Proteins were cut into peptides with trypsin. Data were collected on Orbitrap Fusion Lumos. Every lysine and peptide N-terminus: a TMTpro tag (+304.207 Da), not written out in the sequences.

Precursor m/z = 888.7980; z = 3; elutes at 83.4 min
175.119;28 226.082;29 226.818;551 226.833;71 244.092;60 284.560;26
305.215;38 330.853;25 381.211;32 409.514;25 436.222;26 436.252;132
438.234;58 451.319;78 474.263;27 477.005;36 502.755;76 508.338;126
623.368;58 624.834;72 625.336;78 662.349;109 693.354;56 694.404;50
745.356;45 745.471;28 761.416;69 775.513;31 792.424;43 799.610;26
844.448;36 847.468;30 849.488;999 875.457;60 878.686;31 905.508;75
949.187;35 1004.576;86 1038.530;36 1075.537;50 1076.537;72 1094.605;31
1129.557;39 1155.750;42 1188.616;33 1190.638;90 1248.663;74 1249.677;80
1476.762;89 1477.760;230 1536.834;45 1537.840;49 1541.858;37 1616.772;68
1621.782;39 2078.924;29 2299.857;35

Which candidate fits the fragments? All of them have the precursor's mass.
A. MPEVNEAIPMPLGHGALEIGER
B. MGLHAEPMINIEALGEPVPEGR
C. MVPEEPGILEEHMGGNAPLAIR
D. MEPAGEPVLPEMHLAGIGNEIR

Option A, MPEVNEAIPMPLGHGALEIGER. Tally of matched b and y ions: 13 for A, 2 for B, 3 for C and 3 for D.

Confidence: very strong
Assigned peaks:
m/z 175.119: y1
m/z 474.263: y4
m/z 844.448: y8
m/z 1038.530: y10
m/z 1248.663: y12
m/z 624.834: y12²⁺
m/z 1476.762: y14
m/z 436.252: b1
m/z 662.349: b3
m/z 761.416: b4
m/z 875.457: b5
m/z 1075.537: b7
m/z 1188.616: b8
m/z 847.468: a5
m/z 305.215: tag ion
m/z 625.336: y12²⁺ iso1